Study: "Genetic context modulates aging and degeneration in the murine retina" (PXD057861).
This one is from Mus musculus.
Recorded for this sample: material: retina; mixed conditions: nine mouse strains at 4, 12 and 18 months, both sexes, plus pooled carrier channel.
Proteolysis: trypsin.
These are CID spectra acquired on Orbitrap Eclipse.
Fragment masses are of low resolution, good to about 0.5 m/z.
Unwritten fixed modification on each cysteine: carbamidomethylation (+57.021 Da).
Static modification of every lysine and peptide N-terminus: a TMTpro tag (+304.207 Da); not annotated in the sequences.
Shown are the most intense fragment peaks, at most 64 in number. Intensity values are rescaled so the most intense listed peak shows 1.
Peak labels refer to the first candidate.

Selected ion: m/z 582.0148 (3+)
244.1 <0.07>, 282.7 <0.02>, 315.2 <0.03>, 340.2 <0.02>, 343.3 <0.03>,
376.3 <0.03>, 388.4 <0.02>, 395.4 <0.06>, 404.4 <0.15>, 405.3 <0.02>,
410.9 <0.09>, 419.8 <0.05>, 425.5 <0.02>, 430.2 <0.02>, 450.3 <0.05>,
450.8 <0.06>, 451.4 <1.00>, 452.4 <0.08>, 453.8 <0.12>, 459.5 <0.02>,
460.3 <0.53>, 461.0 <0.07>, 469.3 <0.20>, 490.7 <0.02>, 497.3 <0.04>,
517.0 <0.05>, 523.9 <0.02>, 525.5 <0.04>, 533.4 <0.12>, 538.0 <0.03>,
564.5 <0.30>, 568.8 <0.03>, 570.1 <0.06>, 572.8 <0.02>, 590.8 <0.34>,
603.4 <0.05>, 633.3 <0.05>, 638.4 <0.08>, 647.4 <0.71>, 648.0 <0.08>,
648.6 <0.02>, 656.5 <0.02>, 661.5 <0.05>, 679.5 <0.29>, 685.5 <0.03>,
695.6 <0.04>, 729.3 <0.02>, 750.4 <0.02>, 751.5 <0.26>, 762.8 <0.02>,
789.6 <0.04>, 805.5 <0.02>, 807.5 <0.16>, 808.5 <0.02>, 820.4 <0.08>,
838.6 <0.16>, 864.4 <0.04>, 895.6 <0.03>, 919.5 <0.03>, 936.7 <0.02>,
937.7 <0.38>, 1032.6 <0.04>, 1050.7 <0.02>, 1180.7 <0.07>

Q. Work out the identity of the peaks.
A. 404.4 y4++; 410.9 b4-H2O++; 419.8 b4++; 451.4 y1; 453.8 y5++; 460.3 b5-H2O++; 469.3 b5++; 497.3 y6++; 533.4 b6++; 564.5 y2; 590.8 b7++; 647.4 b8++ or y8++; 661.5 y3-H2O; 679.5 y3; 751.5 b3; 807.5 y4; 808.5 y4 13C; 820.4 b4-H2O; 838.6 b4; 937.7 b5; 1180.7 b7

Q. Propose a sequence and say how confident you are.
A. FWLSVQDLK, probability 0.99

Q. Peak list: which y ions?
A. y1, y2, y3, y4, y5 and y6.

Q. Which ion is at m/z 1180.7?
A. Ion: b7. m/z: 1180.7. Corresponds to the first 7 residues (FWLSVQD), charge 1+.